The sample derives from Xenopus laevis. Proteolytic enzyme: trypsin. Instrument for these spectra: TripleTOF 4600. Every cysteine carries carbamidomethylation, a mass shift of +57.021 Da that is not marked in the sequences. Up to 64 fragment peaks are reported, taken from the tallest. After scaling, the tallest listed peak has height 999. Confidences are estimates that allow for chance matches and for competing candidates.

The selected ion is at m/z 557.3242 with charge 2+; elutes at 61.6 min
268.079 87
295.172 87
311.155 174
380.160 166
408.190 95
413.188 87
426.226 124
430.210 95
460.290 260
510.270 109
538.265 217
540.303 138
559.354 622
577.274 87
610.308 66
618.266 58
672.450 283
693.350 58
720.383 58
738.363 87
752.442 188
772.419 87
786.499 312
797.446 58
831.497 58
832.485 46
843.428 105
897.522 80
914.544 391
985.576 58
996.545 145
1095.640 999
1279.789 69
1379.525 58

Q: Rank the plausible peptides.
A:
1) QAQNIVTLAR: confident

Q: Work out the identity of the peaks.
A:
460.29 → y4
559.35 → y5
672.45 → y6
914.54 → y8
985.58 → y9
897.52 → y8-NH3
538.27 → b5-NH3

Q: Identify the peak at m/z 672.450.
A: At m/z 672.450: y6, corresponding to the last 6 residues (IVTLAR), charge 1+.

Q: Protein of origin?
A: Citramalyl-CoA lyase, mitochondrial (clybl.L, Q66KR1), residues 326 to 335 (other genes whose proteins hold it: 1).